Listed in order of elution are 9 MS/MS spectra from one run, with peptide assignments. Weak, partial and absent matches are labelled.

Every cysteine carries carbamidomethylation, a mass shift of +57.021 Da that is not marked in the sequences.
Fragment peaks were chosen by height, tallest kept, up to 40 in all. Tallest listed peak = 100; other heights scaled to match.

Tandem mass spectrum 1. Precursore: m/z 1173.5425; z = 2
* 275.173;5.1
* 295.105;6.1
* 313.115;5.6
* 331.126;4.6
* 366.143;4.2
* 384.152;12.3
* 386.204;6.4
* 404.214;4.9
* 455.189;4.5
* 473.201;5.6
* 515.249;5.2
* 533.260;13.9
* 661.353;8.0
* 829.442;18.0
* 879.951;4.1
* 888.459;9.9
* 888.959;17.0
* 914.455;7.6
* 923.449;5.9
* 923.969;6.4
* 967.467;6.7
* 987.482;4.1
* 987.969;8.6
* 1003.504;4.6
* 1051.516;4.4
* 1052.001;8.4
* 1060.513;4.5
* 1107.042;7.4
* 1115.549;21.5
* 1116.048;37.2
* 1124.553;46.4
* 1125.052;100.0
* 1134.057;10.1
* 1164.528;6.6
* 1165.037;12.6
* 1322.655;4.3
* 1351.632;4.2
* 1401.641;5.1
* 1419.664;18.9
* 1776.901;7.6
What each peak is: [(275.173, "y2"), (313.115, "b3-H2O"), (331.126, "b3"), (384.152, "b4-H2O"), (386.204, "y3-H2O"), (404.214, "y3"), (455.189, "b5-H2O"), (473.201, "b5"), (515.249, "y4-H2O"), (533.260, "y4"), (661.353, "y5"), (829.442, "y7"), (888.459, "y17-H3PO4++"), (888.959, "y17-H3PO4++ M+1"), (923.969, "y18-H3PO4++"), (967.467, "b10"), (987.482, "b20-H3PO4++"), (1052.001, "y20++"), (1124.553, "precursor-H3PO4++"), (1125.052, "precursor-H3PO4++ M+1"), (1164.528, "precursor-H2O++"), (1165.037, "precursor-NH3++"), (1419.664, "b15-H3PO4")]
Proposed peptides: {"ENSAAPSPGRPQSAS[+79.9663]PAKEEQK": 0.85, "ENSAAPSPGRPQS[+79.9663]ASPAKEEQK": 0.15}
Precursor error: +2.4 ppm | Explained intensity: 69% | From protein: Paralemmin-1 (Palm, Q9Z0P4) | Precursor neutral mass: 2345.070 Da

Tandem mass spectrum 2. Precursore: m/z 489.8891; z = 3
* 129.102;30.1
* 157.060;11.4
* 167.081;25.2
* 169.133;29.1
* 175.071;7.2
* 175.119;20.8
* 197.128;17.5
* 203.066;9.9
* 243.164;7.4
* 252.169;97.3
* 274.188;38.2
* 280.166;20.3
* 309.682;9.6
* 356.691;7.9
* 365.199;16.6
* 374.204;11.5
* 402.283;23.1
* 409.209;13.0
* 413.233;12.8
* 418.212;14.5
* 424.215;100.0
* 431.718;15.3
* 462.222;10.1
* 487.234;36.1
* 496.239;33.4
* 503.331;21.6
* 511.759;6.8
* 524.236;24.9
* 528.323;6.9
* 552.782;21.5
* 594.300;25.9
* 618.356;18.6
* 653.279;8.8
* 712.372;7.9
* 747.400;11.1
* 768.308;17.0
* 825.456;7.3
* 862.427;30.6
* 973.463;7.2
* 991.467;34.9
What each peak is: [(175.071, "a2"), (175.119, "y1"), (203.066, "b2"), (356.691, "y6-H3PO4++"), (413.233, "y7-H3PO4++"), (462.222, "y7++"), (511.759, "y8++"), (528.323, "y4"), (712.372, "y6-H3PO4"), (825.456, "y7-H3PO4")]
Proposed peptides: {"SDENVLDS[+79.9663]PKQR": 0.90}
Precursor error: +3.6 ppm | Explained intensity: 11% | From protein: Bridge-like lipid transfer protein family member 1 (Bltp1, A2AAE1) | Precursor neutral mass: 1466.645 Da

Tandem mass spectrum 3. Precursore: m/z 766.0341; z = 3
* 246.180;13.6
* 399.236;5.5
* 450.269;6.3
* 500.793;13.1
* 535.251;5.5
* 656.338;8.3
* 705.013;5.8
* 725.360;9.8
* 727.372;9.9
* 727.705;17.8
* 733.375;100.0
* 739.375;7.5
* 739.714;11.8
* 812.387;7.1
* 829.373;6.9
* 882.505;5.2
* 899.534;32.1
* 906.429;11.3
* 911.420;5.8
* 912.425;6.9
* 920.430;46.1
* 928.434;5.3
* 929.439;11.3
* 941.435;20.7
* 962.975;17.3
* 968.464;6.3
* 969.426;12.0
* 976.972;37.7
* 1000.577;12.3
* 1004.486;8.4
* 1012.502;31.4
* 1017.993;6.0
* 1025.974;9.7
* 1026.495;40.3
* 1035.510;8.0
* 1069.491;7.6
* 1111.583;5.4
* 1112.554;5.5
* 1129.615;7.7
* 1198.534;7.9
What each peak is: [(246.180, "y2"), (399.236, "b3"), (450.269, "y8++"), (500.793, "y9++"), (535.251, "b9-H3PO4++"), (656.338, "b5"), (725.360, "b6-H2O"), (733.375, "precursor-H3PO4+++"), (812.387, "b7-H3PO4"), (882.505, "y8-NH3"), (899.534, "y8"), (920.430, "b16-H3PO4++"), (941.435, "b8-H3PO4"), (969.426, "b16++"), (976.972, "b17-H3PO4++"), (1000.577, "y9"), (1025.974, "b17++"), (1026.495, "b18-H3PO4++"), (1069.491, "b9-H3PO4"), (1129.615, "y10"), (1198.534, "b10-H3PO4")]
Proposed peptides: {"IERQESS[+79.9663]EQETPTRGELVK": 0.50, "IERQES[+79.9663]SEQETPTRGELVK": 0.50}
From protein: Spectrin beta chain (Sptbn4, Q8VIE5) | Precursor neutral mass: 2295.080 Da

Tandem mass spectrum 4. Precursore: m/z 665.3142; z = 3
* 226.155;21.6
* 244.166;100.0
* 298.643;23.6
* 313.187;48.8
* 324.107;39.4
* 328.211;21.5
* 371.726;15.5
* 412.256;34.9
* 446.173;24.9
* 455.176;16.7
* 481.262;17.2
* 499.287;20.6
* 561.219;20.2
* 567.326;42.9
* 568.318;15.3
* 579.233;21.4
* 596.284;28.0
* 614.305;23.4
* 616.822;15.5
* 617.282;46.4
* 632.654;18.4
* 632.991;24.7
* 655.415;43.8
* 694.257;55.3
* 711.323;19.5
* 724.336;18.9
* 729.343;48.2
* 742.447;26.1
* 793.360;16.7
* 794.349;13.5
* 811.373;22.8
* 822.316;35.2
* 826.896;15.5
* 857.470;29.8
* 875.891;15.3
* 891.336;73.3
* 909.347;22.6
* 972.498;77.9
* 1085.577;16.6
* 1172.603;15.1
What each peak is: [(226.155, "y2-H2O"), (244.166, "y2"), (298.643, "b6-H3PO4++"), (313.187, "internal PSK"), (324.107, "b2"), (328.211, "y6++"), (371.726, "y7++"), (412.256, "internal PSKV"), (446.173, "b8-H2O++"), (455.176, "b8++"), (561.219, "b5-H2O"), (579.233, "b5"), (596.284, "b6-H3PO4"), (632.654, "precursor-H3PO4+++"), (632.991, "precursor-H3PO4+++ M+1"), (655.415, "y6"), (694.257, "b6"), (724.336, "b7-H3PO4"), (742.447, "y7"), (811.373, "b8-H3PO4"), (822.316, "b7"), (826.896, "b16-H3PO4++"), (857.470, "y8"), (875.891, "b16++"), (891.336, "b8-H2O"), (909.347, "b8"), (972.498, "y9"), (1085.577, "y10"), (1172.603, "y11")]
Proposed peptides: {"RS[+79.9663]PSADQSLDDSPSKVPK": 0.98}
Precursor error: +2.7 ppm | Explained intensity: 77% | From protein: Potassium voltage-gated channel subfamily KQT member 2 (Kcnq2, Q9Z351) | Precursor neutral mass: 1992.921 Da

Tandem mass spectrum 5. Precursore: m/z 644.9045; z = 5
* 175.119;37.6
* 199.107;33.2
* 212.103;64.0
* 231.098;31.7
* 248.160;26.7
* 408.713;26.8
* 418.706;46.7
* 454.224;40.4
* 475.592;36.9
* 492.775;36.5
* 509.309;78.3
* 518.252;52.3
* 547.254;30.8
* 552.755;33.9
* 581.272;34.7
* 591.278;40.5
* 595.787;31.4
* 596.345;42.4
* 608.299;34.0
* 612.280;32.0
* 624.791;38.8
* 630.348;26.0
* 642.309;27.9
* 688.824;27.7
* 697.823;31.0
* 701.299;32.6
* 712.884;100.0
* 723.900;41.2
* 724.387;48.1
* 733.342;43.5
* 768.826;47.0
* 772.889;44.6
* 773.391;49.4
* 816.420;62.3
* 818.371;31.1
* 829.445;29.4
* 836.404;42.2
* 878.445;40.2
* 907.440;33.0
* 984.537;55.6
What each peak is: [(248.160, "y2"), (475.592, "y13+++"), (492.775, "y9++"), (630.348, "y6"), (712.884, "y13++"), (984.537, "y9")]
Proposed peptides: {"T[+79.9663]PNHDGGKHTEPNETTPLTEPEKGPVETK": 0.20, "TPNHDGGKHT[+79.9663]EPNETTPLTEPEKGPVETK": 0.20, "TPNHDGGKHTEPNETT[+79.9663]PLTEPEKGPVETK": 0.15}
Precursor neutral mass: 3219.486 Da

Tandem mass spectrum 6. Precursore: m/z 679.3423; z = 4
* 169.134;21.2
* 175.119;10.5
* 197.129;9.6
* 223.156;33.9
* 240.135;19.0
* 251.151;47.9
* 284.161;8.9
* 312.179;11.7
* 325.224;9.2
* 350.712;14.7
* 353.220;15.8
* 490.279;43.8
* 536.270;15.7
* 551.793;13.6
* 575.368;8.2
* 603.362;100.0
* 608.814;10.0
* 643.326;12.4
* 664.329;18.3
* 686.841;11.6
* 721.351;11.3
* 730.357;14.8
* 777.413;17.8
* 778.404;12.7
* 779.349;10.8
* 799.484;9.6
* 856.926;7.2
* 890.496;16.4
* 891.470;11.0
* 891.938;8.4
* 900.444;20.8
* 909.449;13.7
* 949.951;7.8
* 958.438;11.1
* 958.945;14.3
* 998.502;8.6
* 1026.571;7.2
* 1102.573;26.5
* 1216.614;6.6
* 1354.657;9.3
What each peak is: [(169.134, "internal PV-CO"), (175.119, "y1"), (197.129, "internal PV"), (223.156, "a2"), (240.135, "internal PAA"), (251.151, "b2"), (284.161, "internal PVS"), (312.179, "y2"), (350.712, "b7++"), (353.220, "internal IPAA"), (490.279, "b5"), (536.270, "y4"), (551.793, "y9++"), (575.368, "a6"), (603.362, "b6"), (608.814, "y10++"), (643.326, "y11-H3PO4++"), (664.329, "y5"), (686.841, "y12-H3PO4++"), (730.357, "y13-H3PO4++"), (777.413, "y6"), (779.349, "y13++"), (799.484, "b8"), (890.496, "y7"), (909.449, "y17-H3PO4++"), (958.438, "y17++"), (958.945, "y17++ M+1"), (1026.571, "b11-H2O"), (1102.573, "y9"), (1216.614, "y10")]
Proposed peptides: {"HIPAALPVSGTLSSS[+79.9663]NPDLLQSHHR": 0.90, "HIPAALPVSGTLSS[+79.9663]SNPDLLQSHHR": 0.05}
Precursor error: +2.3 ppm | Explained intensity: 84% | From protein: Rap guanine nucleotide exchange factor 2 (Rapgef2, Q8CHG7) | Precursor neutral mass: 2713.340 Da

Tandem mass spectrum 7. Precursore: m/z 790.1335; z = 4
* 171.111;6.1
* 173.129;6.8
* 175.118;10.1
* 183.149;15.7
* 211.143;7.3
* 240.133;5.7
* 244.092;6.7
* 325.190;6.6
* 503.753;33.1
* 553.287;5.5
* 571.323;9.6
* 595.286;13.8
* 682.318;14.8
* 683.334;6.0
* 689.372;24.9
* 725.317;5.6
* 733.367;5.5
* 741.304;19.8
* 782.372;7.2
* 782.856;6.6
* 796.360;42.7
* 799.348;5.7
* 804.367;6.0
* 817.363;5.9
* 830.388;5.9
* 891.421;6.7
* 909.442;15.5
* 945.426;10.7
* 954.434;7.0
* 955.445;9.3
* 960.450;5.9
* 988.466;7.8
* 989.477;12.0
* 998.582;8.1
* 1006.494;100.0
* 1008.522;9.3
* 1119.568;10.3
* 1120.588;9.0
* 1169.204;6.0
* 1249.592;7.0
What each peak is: [(175.118, "y1"), (183.149, "internal LP-CO"), (211.143, "internal LP"), (244.092, "internal DQ"), (325.190, "internal PLN"), (503.753, "y9++"), (595.286, "y5"), (682.318, "y6"), (733.367, "b16-H3PO4++"), (796.360, "y7"), (804.367, "b8"), (817.363, "b17-NH3++"), (909.442, "y8"), (954.434, "b20-H2O++"), (989.477, "y9-NH3"), (1006.494, "y9"), (1119.568, "y10"), (1249.592, "b13")]
Proposed peptides: {"SKAPGS[+79.9663]PVSSLSADQASSSTLLPLNSGEFSR": 0.55, "S[+79.9663]KAPGSPVSSLSADQASSSTLLPLNSGEFSR": 0.30}
From protein: Tether containing UBX domain for GLUT4 (Aspscr1, Q8VBT9) | Precursor neutral mass: 3156.505 Da

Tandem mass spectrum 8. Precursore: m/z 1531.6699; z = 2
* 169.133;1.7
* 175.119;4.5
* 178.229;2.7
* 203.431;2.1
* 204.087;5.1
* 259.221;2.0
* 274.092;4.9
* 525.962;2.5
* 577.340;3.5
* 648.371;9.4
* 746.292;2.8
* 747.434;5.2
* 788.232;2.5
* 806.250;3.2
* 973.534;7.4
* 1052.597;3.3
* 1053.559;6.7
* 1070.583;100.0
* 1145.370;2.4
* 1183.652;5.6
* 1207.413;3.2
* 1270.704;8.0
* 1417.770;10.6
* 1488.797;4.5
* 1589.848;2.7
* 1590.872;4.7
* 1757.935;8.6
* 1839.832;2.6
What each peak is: [(175.119, "y1"), (577.340, "y5"), (648.371, "y6"), (746.292, "b7-H3PO4"), (747.434, "y7"), (973.534, "y9"), (1053.559, "y10-NH3"), (1070.583, "y10"), (1183.652, "y11"), (1207.413, "b11-H3PO4"), (1270.704, "y12"), (1417.770, "y13"), (1488.797, "y14"), (1589.848, "y15"), (1757.935, "y17")]
Proposed peptides: {"FGQS[+79.9663]PSCACDDPATAFSLPPEVATSTLR": 0.75, "FGQSPS[+79.9663]CACDDPATAFSLPPEVATSTLR": 0.15}
From protein: XK-related protein 4 (Xkr4, Q5GH67) | Precursor neutral mass: 3061.325 Da

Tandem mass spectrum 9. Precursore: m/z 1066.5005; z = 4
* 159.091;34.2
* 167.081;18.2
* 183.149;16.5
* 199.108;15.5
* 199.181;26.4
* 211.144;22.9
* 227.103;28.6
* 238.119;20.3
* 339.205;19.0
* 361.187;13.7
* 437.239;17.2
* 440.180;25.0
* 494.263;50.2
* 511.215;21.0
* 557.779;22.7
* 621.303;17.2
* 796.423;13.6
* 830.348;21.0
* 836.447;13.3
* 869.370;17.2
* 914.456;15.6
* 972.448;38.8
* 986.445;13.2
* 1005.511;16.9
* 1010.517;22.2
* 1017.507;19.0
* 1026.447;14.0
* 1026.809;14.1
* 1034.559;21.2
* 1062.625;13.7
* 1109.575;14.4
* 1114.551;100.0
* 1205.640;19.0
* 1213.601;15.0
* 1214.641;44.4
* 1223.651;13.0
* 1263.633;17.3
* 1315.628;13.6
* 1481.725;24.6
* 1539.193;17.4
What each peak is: [(159.091, "imm W"), (199.108, "y3++"), (199.181, "a2"), (339.205, "internal PLQ"), (437.239, "internal LPEP"), (494.263, "y4"), (557.779, "y10++"), (621.303, "internal PADLSH"), (972.448, "y18++"), (1017.507, "y9"), (1062.625, "b10"), (1114.551, "y10"), (1213.601, "y11"), (1481.725, "y14")]
Proposed peptides: {"LLPEPLQASLWS[+79.9663]PSAVCGMTTPPTS[+79.9663]PGNVPADLSHPYSK": 0.35, "LLPEPLQASLWSPS[+79.9663]AVCGMTTPPTS[+79.9663]PGNVPADLSHPYSK": 0.10}
Precursor neutral mass: 4261.973 Da

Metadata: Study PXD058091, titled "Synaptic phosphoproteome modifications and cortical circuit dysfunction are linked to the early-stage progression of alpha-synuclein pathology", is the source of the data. The sample was sourced from Mus musculus. Sample conditions: strain: C57; material: sensorimotor cortex homogenate; treatment: alpha-synuclein preformed fibrils; time: 3 months post-injection; extract: phosphopeptide enrichment (PolyMAC). Digestion was done with trypsin. Acquired on Orbitrap Fusion Lumos with HCD.